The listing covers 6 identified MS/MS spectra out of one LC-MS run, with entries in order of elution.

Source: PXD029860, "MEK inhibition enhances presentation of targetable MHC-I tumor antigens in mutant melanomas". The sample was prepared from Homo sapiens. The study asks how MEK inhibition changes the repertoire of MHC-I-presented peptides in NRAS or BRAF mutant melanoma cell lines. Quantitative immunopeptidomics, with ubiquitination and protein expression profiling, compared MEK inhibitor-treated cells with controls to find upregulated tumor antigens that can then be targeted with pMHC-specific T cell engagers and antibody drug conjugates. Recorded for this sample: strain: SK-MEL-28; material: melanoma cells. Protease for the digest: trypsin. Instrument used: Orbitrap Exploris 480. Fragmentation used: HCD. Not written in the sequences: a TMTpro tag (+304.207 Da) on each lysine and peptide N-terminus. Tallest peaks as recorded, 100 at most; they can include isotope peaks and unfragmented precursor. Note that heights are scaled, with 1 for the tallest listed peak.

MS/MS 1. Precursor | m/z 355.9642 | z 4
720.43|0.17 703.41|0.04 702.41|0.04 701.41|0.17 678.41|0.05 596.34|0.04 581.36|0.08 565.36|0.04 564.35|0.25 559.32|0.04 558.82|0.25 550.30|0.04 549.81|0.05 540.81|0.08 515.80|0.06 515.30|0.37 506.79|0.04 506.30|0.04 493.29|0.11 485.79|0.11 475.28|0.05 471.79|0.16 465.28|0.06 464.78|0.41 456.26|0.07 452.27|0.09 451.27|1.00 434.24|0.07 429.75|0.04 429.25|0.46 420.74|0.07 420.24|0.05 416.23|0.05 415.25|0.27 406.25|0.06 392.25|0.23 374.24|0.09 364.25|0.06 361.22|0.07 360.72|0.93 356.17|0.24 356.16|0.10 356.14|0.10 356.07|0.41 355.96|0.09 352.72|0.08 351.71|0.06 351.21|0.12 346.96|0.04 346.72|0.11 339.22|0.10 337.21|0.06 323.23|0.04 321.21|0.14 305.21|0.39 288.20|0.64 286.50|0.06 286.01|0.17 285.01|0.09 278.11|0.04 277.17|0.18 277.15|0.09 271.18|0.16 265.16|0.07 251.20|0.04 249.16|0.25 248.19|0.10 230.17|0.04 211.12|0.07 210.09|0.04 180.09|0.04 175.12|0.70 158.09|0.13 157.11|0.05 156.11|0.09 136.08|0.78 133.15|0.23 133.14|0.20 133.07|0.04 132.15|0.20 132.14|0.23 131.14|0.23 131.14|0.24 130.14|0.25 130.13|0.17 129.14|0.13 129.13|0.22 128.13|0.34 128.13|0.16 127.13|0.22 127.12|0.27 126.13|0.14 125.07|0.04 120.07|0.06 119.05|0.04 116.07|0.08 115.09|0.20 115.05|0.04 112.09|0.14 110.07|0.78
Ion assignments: 175.12: y1; 288.20: y2; 451.27: y3; 564.35: y4; 701.41: y5; 351.21: y5 2+; 464.78: y7 2+; 515.30: y8 2+; 392.25: b1; 493.29: b2; 720.43: b4; 360.72: b4 2+; 429.25: b5 2+; 286.50: b5 3+; 485.79: b6 2+; 157.11: y1-H2O; 158.09: y1-NH3; 271.18: y2-NH3; 434.24: y3-NH3; 456.26: y7-NH3 2+; 506.30: y8-H2O 2+; 506.79: y8-NH3 2+; 475.28: b2-H2O; 703.41: b4-NH3; 351.71: b4-H2O 2+; 420.24: b5-H2O 2+; 364.25: a1; 355.96: p 4+; 249.16: LY-CO internal; 277.15: LY internal; 110.07: imm. H; 112.09: imm. R-NH3; 136.08: imm. Y; 305.21: tag ion; 126.13: reporter ion; 127.12: reporter ion; 127.13: reporter ion; 128.13: reporter ion; 128.13: reporter ion; 129.13: reporter ion; 129.14: reporter ion; 130.13: reporter ion; 130.14: reporter ion; 131.14: reporter ion; 131.14: reporter ion; 132.14: reporter ion; 132.15: reporter ion; 133.14: reporter ion; 133.15: reporter ion; 361.22: b4 2+ 13C; 429.75: b5 2+ 13C; 452.27: y3 13C; 465.28: y7 2+ 13C; 515.80: y8 2+ 13C; 565.36: y4 13C; 702.41: y5 13C
Sequence: STARHLYLR, probability 0.99
Elemental formula: C57[13C]7H106N18[15N]2O16 | Calculated monoisotopic mass: 1419.8271 Da | Backbone bonds with an ion: 7 of 8 | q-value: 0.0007 | Peptide ends: one end was not made by the enzyme

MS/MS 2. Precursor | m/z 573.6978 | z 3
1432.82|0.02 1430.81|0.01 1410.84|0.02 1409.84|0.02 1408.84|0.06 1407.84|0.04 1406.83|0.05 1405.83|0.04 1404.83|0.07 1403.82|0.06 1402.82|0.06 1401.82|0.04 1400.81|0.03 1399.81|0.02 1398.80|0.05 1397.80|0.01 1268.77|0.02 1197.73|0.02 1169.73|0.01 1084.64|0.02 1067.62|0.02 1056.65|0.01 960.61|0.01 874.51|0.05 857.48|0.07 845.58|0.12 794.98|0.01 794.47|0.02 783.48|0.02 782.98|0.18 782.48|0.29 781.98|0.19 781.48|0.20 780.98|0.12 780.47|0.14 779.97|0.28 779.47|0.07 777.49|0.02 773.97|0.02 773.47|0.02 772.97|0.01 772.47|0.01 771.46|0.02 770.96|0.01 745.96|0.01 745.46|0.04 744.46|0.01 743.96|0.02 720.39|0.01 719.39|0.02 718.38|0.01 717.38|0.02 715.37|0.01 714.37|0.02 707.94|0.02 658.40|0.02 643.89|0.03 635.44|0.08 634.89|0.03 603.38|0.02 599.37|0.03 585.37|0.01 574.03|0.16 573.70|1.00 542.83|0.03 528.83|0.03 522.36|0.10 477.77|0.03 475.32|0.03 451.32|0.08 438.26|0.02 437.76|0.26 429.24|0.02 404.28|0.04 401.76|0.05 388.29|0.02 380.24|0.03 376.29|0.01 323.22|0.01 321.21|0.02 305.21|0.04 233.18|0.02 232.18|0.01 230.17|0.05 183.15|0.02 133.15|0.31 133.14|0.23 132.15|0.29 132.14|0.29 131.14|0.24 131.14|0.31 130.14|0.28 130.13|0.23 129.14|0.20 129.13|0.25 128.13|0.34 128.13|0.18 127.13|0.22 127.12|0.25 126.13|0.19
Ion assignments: 451.32: y1; 522.36: y2; 635.44: y3; 845.58: y5; 960.61: y6; 658.40: y9 2+; 404.28: b1; 475.32: b2; 603.38: b3; 380.24: b4 2+; 874.51: b5; 437.76: b5 2+; 1084.64: b7; 542.83: b7 2+; 1197.73: b8; 599.37: b8 2+; 1268.77: b9; 634.89: b9 2+; 585.37: b3-H2O; 857.48: b5-NH3; 429.24: b5-NH3 2+; 477.77: b6-NH3 2+; 1067.62: b7-NH3; 376.29: a1; 1056.65: a7; 1169.73: a8; 573.70: p 3+; 305.21: tag ion; 126.13: reporter ion; 127.12: reporter ion; 127.13: reporter ion; 128.13: reporter ion; 128.13: reporter ion; 129.13: reporter ion; 129.14: reporter ion; 130.13: reporter ion; 130.14: reporter ion; 131.14: reporter ion; 131.14: reporter ion; 132.14: reporter ion; 132.15: reporter ion; 133.14: reporter ion; 133.15: reporter ion; 438.26: b5 2+ 13C; 574.03: p 3+ 13C
Sequence: VAQRDPIIAK, probability 0.99
Elemental formula: C65[13C]14H137N17[15N]4O20 | Calculated monoisotopic mass: 1718.0700 Da | Backbone bonds with an ion: 8 of 9 | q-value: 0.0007 | Peptide ends: one end was not made by the enzyme

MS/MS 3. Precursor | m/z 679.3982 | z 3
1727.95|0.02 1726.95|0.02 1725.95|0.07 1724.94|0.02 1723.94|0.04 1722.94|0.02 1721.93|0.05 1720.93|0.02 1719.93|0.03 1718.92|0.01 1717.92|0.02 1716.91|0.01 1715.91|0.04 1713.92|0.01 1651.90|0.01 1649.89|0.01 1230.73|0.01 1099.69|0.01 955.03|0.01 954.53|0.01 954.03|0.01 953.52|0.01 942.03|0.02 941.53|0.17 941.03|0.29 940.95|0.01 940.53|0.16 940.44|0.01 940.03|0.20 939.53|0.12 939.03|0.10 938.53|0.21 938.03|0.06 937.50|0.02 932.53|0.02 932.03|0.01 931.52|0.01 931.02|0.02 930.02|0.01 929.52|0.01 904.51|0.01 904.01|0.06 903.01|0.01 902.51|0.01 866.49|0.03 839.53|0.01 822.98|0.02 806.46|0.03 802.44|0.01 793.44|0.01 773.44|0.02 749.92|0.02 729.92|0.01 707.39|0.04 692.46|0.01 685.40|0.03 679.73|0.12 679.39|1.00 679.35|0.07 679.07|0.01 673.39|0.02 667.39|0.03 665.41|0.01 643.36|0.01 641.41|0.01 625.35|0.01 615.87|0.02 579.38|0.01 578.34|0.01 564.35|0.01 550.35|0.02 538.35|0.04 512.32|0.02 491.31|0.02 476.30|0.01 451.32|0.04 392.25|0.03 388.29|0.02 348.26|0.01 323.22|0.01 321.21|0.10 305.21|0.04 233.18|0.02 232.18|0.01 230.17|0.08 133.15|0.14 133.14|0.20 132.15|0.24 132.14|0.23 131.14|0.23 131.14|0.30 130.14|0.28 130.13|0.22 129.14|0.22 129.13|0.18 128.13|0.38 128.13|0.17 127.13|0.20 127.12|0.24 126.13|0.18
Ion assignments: 451.32: y1; 538.35: y2; 667.39: y3; 1099.69: y4; 550.35: y4 2+; 1230.73: y5; 615.87: y5 2+; 665.41: y6 2+; 729.92: y7 2+; 773.44: y8 2+; 822.98: y9 2+; 392.25: b1; 491.31: b2; 578.34: b3; 707.39: b4; 806.46: b5; 937.50: b6; 685.40: b7 2+; 749.92: b8 2+; 793.44: b9 2+; 673.39: p-H2O 3+; 679.39: p 3+; 305.21: tag ion; 126.13: reporter ion; 127.12: reporter ion; 127.13: reporter ion; 128.13: reporter ion; 128.13: reporter ion; 129.13: reporter ion; 129.14: reporter ion; 130.13: reporter ion; 130.14: reporter ion; 131.14: reporter ion; 131.14: reporter ion; 132.14: reporter ion; 132.15: reporter ion; 133.14: reporter ion; 133.15: reporter ion; 679.73: p 3+ 13C
Sequence: SVSEVMKESK, probability 0.99
Elemental formula: C70[13C]21H157N15[15N]6O27S | Calculated monoisotopic mass: 2035.1805 Da | Backbone bonds with an ion: 9 of 9 | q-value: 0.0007 | Peptide ends: one end was not made by the enzyme

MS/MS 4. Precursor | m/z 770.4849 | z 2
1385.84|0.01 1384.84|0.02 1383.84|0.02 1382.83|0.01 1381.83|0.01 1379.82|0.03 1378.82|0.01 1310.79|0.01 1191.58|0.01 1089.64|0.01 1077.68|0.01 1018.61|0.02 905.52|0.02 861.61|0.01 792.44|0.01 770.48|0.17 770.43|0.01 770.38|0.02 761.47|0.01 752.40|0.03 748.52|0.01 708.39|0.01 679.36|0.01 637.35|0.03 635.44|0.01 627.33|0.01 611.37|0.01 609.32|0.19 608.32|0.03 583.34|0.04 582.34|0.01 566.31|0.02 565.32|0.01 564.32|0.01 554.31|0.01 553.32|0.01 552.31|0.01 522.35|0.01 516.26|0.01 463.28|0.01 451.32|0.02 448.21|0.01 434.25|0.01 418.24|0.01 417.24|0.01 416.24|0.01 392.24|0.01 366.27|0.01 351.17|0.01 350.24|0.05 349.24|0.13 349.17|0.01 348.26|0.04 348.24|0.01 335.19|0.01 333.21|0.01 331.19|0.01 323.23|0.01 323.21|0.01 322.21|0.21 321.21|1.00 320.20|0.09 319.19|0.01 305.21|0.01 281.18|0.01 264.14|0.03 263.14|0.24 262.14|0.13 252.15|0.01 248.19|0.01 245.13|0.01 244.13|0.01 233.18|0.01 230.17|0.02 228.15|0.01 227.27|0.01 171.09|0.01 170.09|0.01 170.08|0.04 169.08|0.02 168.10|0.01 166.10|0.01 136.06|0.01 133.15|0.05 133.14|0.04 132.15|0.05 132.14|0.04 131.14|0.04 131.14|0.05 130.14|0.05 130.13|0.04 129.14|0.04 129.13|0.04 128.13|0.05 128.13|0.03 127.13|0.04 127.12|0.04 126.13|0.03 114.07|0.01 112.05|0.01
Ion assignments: 451.32: y1; 522.35: y2; 635.44: y3; 748.52: y4; 861.61: y5; 1077.68: y7; 463.28: b2; 679.36: b4; 792.44: b5; 905.52: b6; 1018.61: b7; 1089.64: b8; 761.47: p-H2O 2+; 770.48: p 2+; 305.21: tag ion; 126.13: reporter ion; 127.12: reporter ion; 127.13: reporter ion; 128.13: reporter ion; 128.13: reporter ion; 129.13: reporter ion; 129.14: reporter ion; 130.13: reporter ion; 130.14: reporter ion; 131.14: reporter ion; 131.14: reporter ion; 132.14: reporter ion; 132.15: reporter ion; 133.14: reporter ion; 133.15: reporter ion
Sequence: GTSELLLAK, probability 0.90
Elemental formula: C57[13C]14H124N12[15N]4O20 | Calculated monoisotopic mass: 1538.9529 Da | Backbone bonds with an ion: 6 of 8 | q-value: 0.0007 | Peptide ends: one end was not made by the enzyme

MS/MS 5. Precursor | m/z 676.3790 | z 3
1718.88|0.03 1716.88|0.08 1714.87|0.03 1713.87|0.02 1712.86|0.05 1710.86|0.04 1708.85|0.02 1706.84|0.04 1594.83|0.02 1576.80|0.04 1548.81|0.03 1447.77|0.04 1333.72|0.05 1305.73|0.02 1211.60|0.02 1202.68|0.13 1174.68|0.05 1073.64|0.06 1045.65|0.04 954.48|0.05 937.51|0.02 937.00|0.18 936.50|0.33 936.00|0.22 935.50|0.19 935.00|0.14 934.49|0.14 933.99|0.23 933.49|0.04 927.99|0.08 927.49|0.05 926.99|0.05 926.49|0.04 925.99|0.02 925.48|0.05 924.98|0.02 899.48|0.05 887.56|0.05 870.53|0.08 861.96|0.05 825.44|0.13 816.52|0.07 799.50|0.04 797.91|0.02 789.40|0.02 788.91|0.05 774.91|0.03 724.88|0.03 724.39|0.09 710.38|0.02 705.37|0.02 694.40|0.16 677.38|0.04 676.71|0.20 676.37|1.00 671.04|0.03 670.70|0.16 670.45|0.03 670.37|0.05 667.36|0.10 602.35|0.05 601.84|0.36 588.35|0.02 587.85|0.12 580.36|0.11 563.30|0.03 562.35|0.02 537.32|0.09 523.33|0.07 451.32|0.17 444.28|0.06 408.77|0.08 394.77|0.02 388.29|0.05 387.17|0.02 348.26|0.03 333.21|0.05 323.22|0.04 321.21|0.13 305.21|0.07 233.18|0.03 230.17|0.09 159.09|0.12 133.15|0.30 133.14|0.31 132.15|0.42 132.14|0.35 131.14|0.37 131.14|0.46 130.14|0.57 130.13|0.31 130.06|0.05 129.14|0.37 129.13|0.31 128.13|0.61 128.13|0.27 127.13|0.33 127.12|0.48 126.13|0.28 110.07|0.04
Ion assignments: 451.32: y1; 580.36: y2; 694.40: y3; 825.44: y4; 954.48: y5; 1211.60: y7; 816.52: b4; 408.77: b4 2+; 887.56: b5; 444.28: b5 2+; 1073.64: b6; 537.32: b6 2+; 1202.68: b7; 601.84: b7 2+; 1333.72: b8; 667.36: b8 2+; 1447.77: b9; 724.39: b9 2+; 1576.80: b10; 788.91: b10 2+; 562.35: y2-H2O; 1548.81: y10-H2O; 774.91: y10-H2O 2+; 670.45: b3-NH3; 799.50: b4-NH3; 870.53: b5-NH3; 1045.65: a6; 1174.68: a7; 1305.73: a8; 670.37: p-H2O 3+; 670.70: p-NH3 3+; 676.37: p 3+; 387.17: EAW internal; 159.09: imm. W; 305.21: tag ion; 126.13: reporter ion; 127.12: reporter ion; 127.13: reporter ion; 128.13: reporter ion; 128.13: reporter ion; 129.13: reporter ion; 129.14: reporter ion; 130.13: reporter ion; 130.14: reporter ion; 131.14: reporter ion; 131.14: reporter ion; 132.14: reporter ion; 132.15: reporter ion; 133.14: reporter ion; 133.15: reporter ion; 602.35: b7 2+ 13C; 671.04: p-NH3 3+ 13C; 676.71: p 3+ 13C; 724.88: b9 2+ 13C; 789.40: b10 2+ 13C
Sequence: RILEAWEMNEK, probability 0.99
Elemental formula: C78[13C]14H149N19[15N]4O25S | Calculated monoisotopic mass: 2026.1167 Da | Backbone bonds with an ion: 7 of 10 | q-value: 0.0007 | Peptide ends: one end was not made by the enzyme

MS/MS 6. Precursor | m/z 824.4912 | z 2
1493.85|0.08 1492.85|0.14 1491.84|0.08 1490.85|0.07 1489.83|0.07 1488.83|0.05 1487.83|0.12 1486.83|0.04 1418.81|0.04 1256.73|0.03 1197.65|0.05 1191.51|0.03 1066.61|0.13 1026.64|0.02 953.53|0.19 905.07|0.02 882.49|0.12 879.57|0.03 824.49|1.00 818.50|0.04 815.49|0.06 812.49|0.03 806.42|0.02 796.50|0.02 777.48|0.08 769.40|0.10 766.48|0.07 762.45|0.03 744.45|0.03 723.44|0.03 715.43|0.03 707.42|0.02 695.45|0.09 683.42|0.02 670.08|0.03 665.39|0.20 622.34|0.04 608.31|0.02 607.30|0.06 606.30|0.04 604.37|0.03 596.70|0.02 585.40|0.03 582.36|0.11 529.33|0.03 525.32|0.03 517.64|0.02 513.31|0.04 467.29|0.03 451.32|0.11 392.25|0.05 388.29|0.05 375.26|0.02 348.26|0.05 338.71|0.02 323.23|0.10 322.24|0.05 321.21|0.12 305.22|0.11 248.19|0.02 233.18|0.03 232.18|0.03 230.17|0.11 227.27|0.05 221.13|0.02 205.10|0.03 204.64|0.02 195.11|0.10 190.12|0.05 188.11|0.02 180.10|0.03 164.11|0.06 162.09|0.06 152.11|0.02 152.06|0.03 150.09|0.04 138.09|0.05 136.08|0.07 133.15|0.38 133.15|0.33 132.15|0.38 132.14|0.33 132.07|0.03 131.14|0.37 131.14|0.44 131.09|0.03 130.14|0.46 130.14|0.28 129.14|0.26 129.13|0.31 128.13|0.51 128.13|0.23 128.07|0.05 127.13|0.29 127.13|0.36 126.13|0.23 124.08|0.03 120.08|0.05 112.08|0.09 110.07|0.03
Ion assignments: 451.32: y1; 582.36: y2; 695.45: y3; 766.48: y4; 879.57: y5; 1026.64: y6; 1256.73: y8; 392.25: b1; 622.34: b3; 769.40: b4; 882.49: b5; 953.53: b6; 1066.61: b7; 1197.65: b8; 824.49: p 2+; 120.08: imm. F; 305.22: tag ion; 126.13: reporter ion; 127.13: reporter ion; 127.13: reporter ion; 128.13: reporter ion; 128.13: reporter ion; 129.13: reporter ion; 129.14: reporter ion; 130.14: reporter ion; 130.14: reporter ion; 131.14: reporter ion; 131.14: reporter ion; 132.14: reporter ion; 132.15: reporter ion; 133.15: reporter ion; 133.15: reporter ion
Sequence: STEFLALMK, probability 0.90
Elemental formula: C63[13C]14H128N12[15N]4O20S | Calculated monoisotopic mass: 1646.9563 Da | Backbone bonds with an ion: 7 of 8 | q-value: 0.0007 | Peptide ends: one end was not made by the enzyme